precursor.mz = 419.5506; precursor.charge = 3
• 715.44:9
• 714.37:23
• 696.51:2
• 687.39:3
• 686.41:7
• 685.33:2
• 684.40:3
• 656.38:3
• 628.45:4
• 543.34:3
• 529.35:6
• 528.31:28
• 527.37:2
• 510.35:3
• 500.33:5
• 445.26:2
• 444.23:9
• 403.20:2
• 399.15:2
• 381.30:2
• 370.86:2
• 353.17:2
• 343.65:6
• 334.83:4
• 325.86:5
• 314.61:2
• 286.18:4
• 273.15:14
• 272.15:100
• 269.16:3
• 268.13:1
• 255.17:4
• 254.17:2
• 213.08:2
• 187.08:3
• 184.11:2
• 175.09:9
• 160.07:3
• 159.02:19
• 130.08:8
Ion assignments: 159.02 = immonium W, 175.09 = y1, 255.17 = y2-NH3, 269.16 = b2-NH3, 272.15 = y2, 286.18 = b2, 381.30 = b3-H2O, 399.15 = b3, 444.23 = y4, 445.26 = y4 isotope, 500.33 = a4, 510.35 = b4-H2O, 528.31 = b4, 529.35 = b4 isotope, 543.34 = y5, 714.37 = b5, 715.44 = b5 isotope
ID: ERIQ(+0.98)WVGDPR
How sure: 0.98
Calculated mass: 1255.6309 Da; Precursor mass error: -0.8 ppm; Intensity explained: 74%; Cleavages seen: 7 of 9; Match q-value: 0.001; Source protein: Myelin protein P0 (Mpz, P27573); Position in protein: 97-106; Taxon: Mus musculus; Precursor neutral mass: 1255.630 Da

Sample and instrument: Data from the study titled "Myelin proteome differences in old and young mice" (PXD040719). Organism of origin: Mus musculus. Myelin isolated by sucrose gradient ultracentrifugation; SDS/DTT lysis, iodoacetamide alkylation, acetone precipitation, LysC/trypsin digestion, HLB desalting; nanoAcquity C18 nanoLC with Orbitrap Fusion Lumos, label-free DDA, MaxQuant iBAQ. Recorded for this sample: strain: C57BL/6J; material: sciatic nerve myelin fraction (pooled nerves); extract: myelin isolated by sucrose gradient ultracentrifugation. Proteins were cut into peptides with trypsin. Fragmentation was carried out by HCD, with Orbitrap Fusion Lumos as the instrument. Fragment masses are of low resolution, good to about 0.5 m/z.